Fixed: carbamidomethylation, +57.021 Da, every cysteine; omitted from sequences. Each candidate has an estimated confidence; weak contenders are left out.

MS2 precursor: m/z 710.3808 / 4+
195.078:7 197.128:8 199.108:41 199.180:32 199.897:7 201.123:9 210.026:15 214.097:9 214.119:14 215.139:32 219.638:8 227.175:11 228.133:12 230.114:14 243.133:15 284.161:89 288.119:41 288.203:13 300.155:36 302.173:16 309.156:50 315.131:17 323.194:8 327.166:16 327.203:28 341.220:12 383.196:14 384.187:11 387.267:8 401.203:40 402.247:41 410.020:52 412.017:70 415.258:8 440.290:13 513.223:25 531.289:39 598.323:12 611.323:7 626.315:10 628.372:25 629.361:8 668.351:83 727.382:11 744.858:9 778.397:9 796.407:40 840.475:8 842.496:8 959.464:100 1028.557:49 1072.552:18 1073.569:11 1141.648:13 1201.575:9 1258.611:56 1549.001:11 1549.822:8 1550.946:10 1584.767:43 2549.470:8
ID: STLINVLTGELIPTQGEIYQHENIR (confident, 99%)
Backbone bonds with an ion: 16 of 24
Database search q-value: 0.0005
Taxon: Sordaria macrospora
Residues whose order the peaks leave open: S1-L3, N5-V6, L7-T8, G9-E10, P13-Q15, I24-R25
Fragment annotation: 197.128 (internal TL-H2O) | 199.108 (internal PT) | 199.180 (internal LI-CO) | 214.119 (internal NV) | 215.139 (internal TL) | 227.175 (internal LI) | 228.133 (internal IN) | 230.114 (internal TQ) | 243.133 (internal EL) | 284.161 (b3-H2O) | 288.119 (internal TGE) | 288.203 (y2) | 300.155 (internal GEL) | 302.173 (b3) | 309.156 (internal PTQ-H2O) | 315.131 (internal QGE) | 327.166 (internal PTQ) | 327.203 (internal INV) | 341.220 (internal LIN) | 384.187 (internal PTQG) | 401.203 (y9^3) | 402.247 (y3) | 415.258 (b4) | 531.289 (y4) | 626.315 (internal PTQGEI) | 628.372 (b6) | 668.351 (y5) | 778.397 (y6-H2O) | 796.407 (y6) | 842.496 (b8) | 959.464 (y7) | 1028.557 (b10) | 1072.552 (y8) | 1141.648 (b11) | 1201.575 (y9) | 1258.611 (y10) | 1584.767 (y13)

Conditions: The biological material was derived from Sordaria macrospora. The sample: material: mycelium, biotin affinity-enriched proteins; medium: Biomalt maize medium. Protein digestion was performed with trypsin. For these measurements the instrument was Q Exactive HF. The peak lists were processed by MaxQuant, which moves fragments of known charge to their 1+ m/z.